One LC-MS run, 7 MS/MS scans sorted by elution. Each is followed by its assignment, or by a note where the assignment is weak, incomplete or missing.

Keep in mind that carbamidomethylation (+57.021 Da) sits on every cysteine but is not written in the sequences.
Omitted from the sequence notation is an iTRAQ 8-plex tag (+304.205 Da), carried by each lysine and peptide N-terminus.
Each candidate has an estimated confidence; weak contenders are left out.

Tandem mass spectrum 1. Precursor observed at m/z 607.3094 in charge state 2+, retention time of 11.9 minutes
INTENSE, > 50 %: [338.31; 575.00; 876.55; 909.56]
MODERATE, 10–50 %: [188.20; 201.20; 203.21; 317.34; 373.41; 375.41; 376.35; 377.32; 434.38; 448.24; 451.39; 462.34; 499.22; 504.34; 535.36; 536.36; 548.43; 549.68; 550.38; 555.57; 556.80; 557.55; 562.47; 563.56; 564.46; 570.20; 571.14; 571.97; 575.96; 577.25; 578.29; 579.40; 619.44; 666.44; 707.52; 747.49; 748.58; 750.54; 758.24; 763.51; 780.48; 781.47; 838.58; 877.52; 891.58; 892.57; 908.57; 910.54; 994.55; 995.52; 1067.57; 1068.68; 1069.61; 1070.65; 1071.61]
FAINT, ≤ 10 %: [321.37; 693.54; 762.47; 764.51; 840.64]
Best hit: ENAQEYR
Confidence in the match: moderate
Neutral mass: 1212.604 Da
Peak labels: [(338.31, "y_2"), (434.38, "b_1"), (548.43, "b_2"), (619.44, "b_3"), (666.44, "y_5"), (747.49, "b_4"), (762.47, "y_6-H2O"), (780.48, "y_6"), (781.47, "y_6 13C"), (876.55, "b_5"), (877.52, "b_5 13C")]

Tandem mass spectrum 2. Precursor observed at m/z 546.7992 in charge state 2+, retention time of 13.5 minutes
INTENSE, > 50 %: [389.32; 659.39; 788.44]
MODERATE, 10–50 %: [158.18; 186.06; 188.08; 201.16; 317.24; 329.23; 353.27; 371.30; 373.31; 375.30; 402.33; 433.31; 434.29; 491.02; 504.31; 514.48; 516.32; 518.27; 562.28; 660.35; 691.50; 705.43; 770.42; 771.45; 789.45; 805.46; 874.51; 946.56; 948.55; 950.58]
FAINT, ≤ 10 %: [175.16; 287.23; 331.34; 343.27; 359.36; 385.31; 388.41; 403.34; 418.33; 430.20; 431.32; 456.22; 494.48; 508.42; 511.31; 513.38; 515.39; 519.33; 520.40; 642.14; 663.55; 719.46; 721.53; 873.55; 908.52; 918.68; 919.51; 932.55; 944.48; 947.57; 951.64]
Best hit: EGAENLR
Confidence in the match: moderate
Neutral mass: 1091.584 Da
Peak labels: [(158.18, "y_1-NH3"), (175.16, "y_1"), (385.31, "y_3-NH3"), (402.33, "y_3"), (403.34, "y_3 13C"), (434.29, "b_1"), (513.38, "y_4-H2O"), (562.28, "b_3"), (659.39, "y_6"), (660.35, "y_6 13C"), (691.50, "b_4"), (788.44, "b_5-NH3"), (789.45, "b_5-NH3 13C"), (805.46, "b_5")]

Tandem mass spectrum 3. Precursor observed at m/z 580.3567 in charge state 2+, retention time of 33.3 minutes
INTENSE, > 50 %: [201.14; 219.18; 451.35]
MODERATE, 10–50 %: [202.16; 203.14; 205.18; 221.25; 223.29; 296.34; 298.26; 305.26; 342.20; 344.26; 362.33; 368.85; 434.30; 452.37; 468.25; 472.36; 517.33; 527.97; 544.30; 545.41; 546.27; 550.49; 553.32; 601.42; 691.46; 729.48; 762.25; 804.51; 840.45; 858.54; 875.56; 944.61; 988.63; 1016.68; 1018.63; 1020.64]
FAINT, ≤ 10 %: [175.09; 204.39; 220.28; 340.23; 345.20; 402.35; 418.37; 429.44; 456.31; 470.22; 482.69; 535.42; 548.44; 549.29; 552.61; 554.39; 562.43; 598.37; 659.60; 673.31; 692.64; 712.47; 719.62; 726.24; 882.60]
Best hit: no reliable match
Neutral mass: 1158.699 Da

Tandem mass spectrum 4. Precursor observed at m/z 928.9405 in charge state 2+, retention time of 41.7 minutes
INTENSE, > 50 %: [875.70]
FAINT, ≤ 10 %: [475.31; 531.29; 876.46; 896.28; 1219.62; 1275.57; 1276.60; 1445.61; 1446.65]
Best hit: unknown
Neutral mass: 1855.866 Da

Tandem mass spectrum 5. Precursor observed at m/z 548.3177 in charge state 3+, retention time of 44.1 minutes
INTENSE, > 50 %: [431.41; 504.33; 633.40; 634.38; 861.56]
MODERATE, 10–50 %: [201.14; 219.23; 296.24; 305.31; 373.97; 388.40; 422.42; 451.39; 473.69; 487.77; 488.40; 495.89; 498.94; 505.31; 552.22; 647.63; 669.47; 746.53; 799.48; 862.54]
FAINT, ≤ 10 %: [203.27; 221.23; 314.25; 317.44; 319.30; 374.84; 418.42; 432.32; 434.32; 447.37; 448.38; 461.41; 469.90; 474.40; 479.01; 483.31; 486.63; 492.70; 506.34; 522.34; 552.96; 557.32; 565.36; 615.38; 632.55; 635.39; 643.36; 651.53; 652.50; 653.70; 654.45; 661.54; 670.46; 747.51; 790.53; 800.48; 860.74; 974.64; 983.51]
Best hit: none found
Neutral mass: 1641.931 Da

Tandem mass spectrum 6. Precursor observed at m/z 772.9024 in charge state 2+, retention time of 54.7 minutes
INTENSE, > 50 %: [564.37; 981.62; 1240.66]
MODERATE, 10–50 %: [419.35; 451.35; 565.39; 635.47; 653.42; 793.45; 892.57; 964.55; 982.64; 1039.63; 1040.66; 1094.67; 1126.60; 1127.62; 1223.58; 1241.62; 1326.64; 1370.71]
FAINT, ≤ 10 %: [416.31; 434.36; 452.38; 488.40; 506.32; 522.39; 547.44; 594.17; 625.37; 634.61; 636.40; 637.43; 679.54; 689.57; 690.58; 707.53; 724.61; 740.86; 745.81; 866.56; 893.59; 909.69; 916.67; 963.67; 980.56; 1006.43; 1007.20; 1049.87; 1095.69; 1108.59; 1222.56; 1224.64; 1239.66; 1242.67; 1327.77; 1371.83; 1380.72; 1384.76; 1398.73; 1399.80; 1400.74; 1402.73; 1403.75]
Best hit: FSIQEANFER
Confidence in the match: strong
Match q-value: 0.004
Neutral mass: 1543.790 Da
Peak labels: [(434.36, "y_3-NH3"), (451.35, "y_3"), (452.38, "b_1"), (522.39, "b_2-NH3"), (565.39, "y_4"), (635.47, "b_3-NH3"), (892.57, "b_5-NH3"), (909.69, "b_5"), (963.67, "b_6-NH3"), (980.56, "b_6"), (1094.67, "b_7"), (1095.69, "b_7 13C"), (1370.71, "b_9"), (1371.83, "b_9 13C")]

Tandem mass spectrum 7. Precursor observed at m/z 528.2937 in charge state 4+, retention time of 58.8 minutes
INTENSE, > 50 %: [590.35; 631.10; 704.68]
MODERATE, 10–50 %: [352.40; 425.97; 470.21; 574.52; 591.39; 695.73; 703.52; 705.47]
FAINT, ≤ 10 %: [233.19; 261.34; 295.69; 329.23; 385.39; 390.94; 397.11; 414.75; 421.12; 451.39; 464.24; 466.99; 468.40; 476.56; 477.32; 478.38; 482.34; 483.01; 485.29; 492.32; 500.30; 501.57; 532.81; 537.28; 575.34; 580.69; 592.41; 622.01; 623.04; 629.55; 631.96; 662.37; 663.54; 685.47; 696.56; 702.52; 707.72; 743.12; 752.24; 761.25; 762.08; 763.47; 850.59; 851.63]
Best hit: GDLLFLTNFREDPIR
Confidence in the match: very strong
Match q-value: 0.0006
Neutral mass: 2109.146 Da
Peak labels: [(352.40, "b_4^2"), (385.39, "y_3"), (425.97, "b_5^2"), (466.99, "y_7^2"), (470.21, "y_11^3"), (477.32, "b_2"), (478.38, "b_2 13C"), (574.52, "y_9^2"), (622.01, "y_10-H2O^2"), (631.10, "y_10^2"), (695.73, "y_11-H2O^2"), (703.52, "b_4"), (704.68, "y_11^2"), (761.25, "y_12^2"), (850.59, "b_5"), (851.63, "b_5 13C")]

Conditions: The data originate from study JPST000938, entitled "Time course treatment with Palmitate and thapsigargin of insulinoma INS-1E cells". Source organism: Rattus rattus. Recorded for this sample: material: INS-1E insulinoma cells; strain: INS-1E. enzyme=trypsin. Fragment spectra were generated by CID and measured on LTQ Orbitrap Velos. Fragment tolerance: 0.5 m/z.